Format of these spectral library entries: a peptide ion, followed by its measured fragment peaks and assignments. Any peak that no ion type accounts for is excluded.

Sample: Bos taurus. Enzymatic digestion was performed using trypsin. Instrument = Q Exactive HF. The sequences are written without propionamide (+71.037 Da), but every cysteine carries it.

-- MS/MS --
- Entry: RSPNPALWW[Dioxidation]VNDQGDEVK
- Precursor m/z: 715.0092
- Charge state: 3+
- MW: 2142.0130
#m/z (Th)  rel. int.  annotation
159.092  718  immonium W
169.097  68  int PA
246.181  132  y2
276.649  215  b5^2
312.161  215  b6^2
405.155  134  int WW[Dioxidation]
455.236  675  b4
461.746  120  b8^2
547.275  117  y5
623.325  596  b6
658.310  91  y6-17
675.327  185  y6
708.420  265  a7
736.410  1000  b7
790.360  233  y7
887.386  82  y8-17
894.492  89  a8
904.400  534  y8
922.482  173  b8
1003.461  360  y9
1140.557  261  b9
1204.511  203  y10-17
1221.537  120  y10
1407.623  246  y11
1520.720  77  y12
Probability: 0.90

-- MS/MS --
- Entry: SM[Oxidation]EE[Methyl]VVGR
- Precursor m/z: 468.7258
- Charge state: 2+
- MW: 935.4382
#m/z (Th)  rel. int.  annotation
72.081  173  immonium V
84.045  62  immonium E-18
112.087  36  immonium R-17
158.092  55  y1-17
171.076  478  b2-64
175.118  285  y1
215.115  46  y2-17
217.062  46  b2-18
232.140  277  y2
235.074  520  b2
273.108  54  int EE[Methyl]
277.086  35  int M[Oxidation]E
300.118  133  b3-64
331.208  360  y3
346.108  34  b3-18
364.117  169  b3
372.178  37  int EE[Methyl]V
425.208  72  y7^2
430.276  379  y4
436.725  466  precursor-64^2
507.179  50  b4
573.335  423  y5
684.365  100  y6-18
702.378  1000  y6
Probability: 0.90

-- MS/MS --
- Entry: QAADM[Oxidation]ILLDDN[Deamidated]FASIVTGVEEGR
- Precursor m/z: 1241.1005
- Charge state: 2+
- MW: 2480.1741
#m/z (Th)  rel. int.  annotation
232.141  373  y2
361.182  253  y3
369.145  299  b4-17
386.165  282  b4
490.228  373  y4
516.176  870  b5-17
629.265  537  b6-17
646.305  651  y6
742.343  442  b7-17
747.359  1000  y7
846.432  672  y8
959.511  273  y9
1046.544  516  y10
1117.578  742  y11
1264.654  497  y12
1379.671  628  y13
1494.678  381  y14
1609.735  996  y15
1722.818  808  y16
1835.890  839  b17
Probability: 0.99

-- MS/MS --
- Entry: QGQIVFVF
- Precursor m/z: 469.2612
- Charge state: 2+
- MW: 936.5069
#m/z (Th)  rel. int.  annotation
72.081  1000  immonium V
86.097  246  immonium L/I
101.071  51  a1
120.081  771  immonium F
166.086  550  y1
186.088  39  b2
247.144  122  y2-18
265.155  95  y2
296.136  46  b3-18
297.119  69  b3-17
299.171  60  int GQI
314.145  139  b3
398.237  61  int GQIV
410.202  91  b4-17
427.229  60  b4
509.273  78  b5-17
526.296  110  b5
673.367  42  b6
Probability: 0.99